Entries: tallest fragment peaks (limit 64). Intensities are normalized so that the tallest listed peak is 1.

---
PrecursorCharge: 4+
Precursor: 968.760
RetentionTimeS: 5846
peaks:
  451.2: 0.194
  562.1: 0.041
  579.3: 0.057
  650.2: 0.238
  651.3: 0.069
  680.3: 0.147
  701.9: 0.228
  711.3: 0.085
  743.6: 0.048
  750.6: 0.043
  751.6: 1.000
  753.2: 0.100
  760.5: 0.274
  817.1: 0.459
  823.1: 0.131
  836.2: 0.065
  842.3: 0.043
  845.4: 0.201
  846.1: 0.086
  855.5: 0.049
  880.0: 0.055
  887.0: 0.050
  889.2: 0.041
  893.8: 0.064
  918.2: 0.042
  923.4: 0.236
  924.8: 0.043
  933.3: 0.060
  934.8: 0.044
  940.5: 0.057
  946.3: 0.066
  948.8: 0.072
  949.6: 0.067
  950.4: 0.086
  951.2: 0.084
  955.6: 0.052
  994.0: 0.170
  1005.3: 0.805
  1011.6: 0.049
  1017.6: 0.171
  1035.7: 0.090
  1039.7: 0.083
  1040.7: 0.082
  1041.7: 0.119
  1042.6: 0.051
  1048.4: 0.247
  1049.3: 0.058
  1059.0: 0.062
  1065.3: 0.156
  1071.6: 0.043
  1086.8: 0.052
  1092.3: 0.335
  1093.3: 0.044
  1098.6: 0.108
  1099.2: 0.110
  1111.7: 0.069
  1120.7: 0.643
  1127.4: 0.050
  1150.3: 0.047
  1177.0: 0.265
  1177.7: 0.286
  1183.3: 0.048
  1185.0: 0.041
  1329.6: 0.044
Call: [+304.2071]-M[+15.9949]VVPTQSAQGTVIGSSPQM[+15.9949]SGMAALAAAAAATQK[+304.2071]
Certainty: low, 45%
Next best: [+304.2071]-M[+15.9949]VVPTQSAQGTVIGSSPQMSGM[+15.9949]AALAAAAAATQK[+304.2071] (low, 45%)
The peaks do not settle the modification site.
From protein: Host cell factor 1 (HCFC1, P51610)
Protein positions: 525-558
Neutral mass: 3871.011 Da
Annotated peaks, taking the likeliest candidate:
y1: 451.2
y2: 579.3
b3: 650.2
b3 iso1: 651.3
y3: 680.3
y4: 751.6
b12++: 760.5
b13++: 817.1
b14++: 845.4
y18++: 1005.3
y8: 1035.7
y19-H2O++: 1039.7
y19++: 1048.4
y20++: 1092.3
y21++: 1120.7
y22++: 1177.0

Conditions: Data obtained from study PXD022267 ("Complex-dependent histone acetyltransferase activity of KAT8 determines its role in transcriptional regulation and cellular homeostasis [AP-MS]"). In terms of species, the sample is from Homo sapiens. Conditions of this sample: strain: THP-1; material: cells, anti-FLAG immunoprecipitate; treatment: anti-FLAG pull-down; mixed bait: parental, FLAG-KANSL2, FLAG-KANSL3, FLAG-KAT8. Enzyme: trypsin. Instrument: Orbitrap Fusion Lumos (fragmentation by CID). MS2 resolution: low (0.5 m/z tolerance).